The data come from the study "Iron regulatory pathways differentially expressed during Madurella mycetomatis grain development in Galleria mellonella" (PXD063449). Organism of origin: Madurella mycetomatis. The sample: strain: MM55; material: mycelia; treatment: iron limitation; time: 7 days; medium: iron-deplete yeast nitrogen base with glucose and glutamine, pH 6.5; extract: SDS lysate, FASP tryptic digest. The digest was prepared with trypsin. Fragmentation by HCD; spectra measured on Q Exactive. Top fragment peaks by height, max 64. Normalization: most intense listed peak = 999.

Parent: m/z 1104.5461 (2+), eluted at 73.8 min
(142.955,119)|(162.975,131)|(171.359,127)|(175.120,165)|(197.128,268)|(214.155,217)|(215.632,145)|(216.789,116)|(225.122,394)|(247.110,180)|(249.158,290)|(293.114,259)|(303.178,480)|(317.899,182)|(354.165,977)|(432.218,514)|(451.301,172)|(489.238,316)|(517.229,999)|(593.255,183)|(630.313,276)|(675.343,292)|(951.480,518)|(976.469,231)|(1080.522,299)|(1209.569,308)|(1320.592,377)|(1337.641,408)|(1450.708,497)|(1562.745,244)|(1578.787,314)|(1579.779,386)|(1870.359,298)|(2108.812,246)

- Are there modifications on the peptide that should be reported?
  Yes - cyclisation to pyroglutamate on the N-terminus.

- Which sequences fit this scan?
  [Gln->pyro-Glu]-QLEYIQLQEEYIKDEQR (prob. 99%)

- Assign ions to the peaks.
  {"175.120": "y1", "197.128": "a2", "225.122": "b2", "293.114": "internal EY", "303.178": "y2", "354.165": "b3", "432.218": "y3", "517.229": "b4", "630.313": "b5", "675.343": "y5", "951.480": "y7", "1080.522": "y8", "1209.569": "y9", "1320.592": "y10-NH3", "1337.641": "y10", "1450.708": "y11", "1578.787": "y12", "1579.779": "y12 iso1"}

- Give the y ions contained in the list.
  y1, y2, y3, y5, y7, y8, y9, y10, y11 and y12.